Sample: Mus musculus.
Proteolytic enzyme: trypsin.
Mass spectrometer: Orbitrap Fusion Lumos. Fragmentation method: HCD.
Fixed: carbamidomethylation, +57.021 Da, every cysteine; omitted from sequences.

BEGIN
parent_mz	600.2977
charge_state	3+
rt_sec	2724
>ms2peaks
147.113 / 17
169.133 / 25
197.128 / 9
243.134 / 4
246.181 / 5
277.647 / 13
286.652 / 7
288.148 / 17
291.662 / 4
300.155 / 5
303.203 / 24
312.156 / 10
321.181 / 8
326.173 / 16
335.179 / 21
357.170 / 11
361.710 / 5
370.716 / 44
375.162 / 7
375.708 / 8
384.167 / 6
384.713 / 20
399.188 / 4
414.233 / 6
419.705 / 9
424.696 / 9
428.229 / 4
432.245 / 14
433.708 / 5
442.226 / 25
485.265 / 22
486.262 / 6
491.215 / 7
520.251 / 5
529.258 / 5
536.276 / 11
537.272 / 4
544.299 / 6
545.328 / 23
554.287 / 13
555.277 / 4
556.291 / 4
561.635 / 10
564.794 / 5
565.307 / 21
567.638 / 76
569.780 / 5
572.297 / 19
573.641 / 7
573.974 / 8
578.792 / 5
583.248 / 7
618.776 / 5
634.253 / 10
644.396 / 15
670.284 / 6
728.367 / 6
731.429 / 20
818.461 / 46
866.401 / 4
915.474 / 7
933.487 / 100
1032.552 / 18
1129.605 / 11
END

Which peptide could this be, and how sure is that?
RMS(+79.97)KSPVDSSVLEGVK (highly likely)

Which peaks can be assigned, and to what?
147.113 y_1; 246.181 y_2; 303.203 y_3; 432.245 y_4; 545.328 y_5; 644.396 y_6; 731.429 y_7; 818.461 y_8; 933.487 y_9; 1032.552 y_10; 1129.605 y_11; 565.307 y_11^2+; 288.148 b_2; 583.248 b_4; 384.167 b_6^2+; 866.401 b_7; 491.215 b_8^2+; 414.233 y_4-H2O; 915.474 y_9-H2O; 357.170 b_3-H3PO4; 485.265 b_4-H3PO4; 243.134 b_4-H3PO4^2+; 572.297 b_5-H3PO4; 286.652 b_5-H3PO4^2+; 335.179 b_6-H3PO4^2+; 375.162 b_6-H2O^2+; 384.713 b_7-H3PO4^2+; 424.696 b_7-H2O^2+; 442.226 b_8-H3PO4^2+; 529.258 b_10-H3PO4^2+; 578.792 b_11-H3PO4^2+; 618.776 b_11-H2O^2+; 728.367 b_14-H3PO4^2+; 567.638 p-H3PO4^3+; 169.133 int. PV-CO; 197.128 int. PV; 300.155 int. LEG; 312.156 int. PVD; 399.188 int. SPVD